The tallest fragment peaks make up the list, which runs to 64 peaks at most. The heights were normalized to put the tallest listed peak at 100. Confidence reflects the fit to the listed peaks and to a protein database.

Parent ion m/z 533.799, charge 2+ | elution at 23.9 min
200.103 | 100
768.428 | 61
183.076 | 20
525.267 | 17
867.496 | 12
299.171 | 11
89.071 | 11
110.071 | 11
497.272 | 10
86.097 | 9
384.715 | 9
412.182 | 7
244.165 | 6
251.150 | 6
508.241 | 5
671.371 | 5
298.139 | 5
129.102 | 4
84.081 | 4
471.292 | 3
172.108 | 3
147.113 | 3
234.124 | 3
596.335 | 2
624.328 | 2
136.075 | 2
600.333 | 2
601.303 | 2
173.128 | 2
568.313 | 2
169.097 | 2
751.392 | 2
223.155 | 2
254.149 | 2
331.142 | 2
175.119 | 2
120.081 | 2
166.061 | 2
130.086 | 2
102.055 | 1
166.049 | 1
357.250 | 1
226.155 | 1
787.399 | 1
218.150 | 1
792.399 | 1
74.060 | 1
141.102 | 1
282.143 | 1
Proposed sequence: AQVPAENLPK
Reliability: 99%
Mods: none | Monoisotopic mass: 1065.5819 Da | Protein: CRAL-TRIO domain-containing protein (SMACR_03703, A0A8S9A4I2) | Residues: 251-260 | Peptide ends: one end was not made by the enzyme
Matched peaks: y1 = 147.113, y2 = 244.165, y3 = 357.250, y4 = 471.292, y5 = 600.333, y6 = 671.371, y7 = 768.428, y7++ = 384.715, y8 = 867.496, b2 = 200.103, b3 = 299.171, y1-H2O = 129.102, y1-NH3 = 130.086, y2-H2O = 226.155, y7-NH3 = 751.392, b2-NH3 = 183.076, b3-NH3 = 282.143, a2 = 172.108, PA-CO internal = 141.102, PA internal = 169.097, PAE internal = 298.139, PAEN internal = 412.182, PAENL internal = 525.267, imm. K-NH3 = 84.081, imm. L/I = 86.097, imm. E = 102.055

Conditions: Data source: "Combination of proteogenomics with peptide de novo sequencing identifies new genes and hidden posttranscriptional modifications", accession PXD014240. Biological source: Sordaria macrospora. Sample conditions: strain: R19027 (wild type); genotype: wild type; genome: PRJNA391581; material: mycelium; time: 7 days; medium: BMM liquid medium; method: trypsin digestion, pH 8. The sample was digested using trypsin.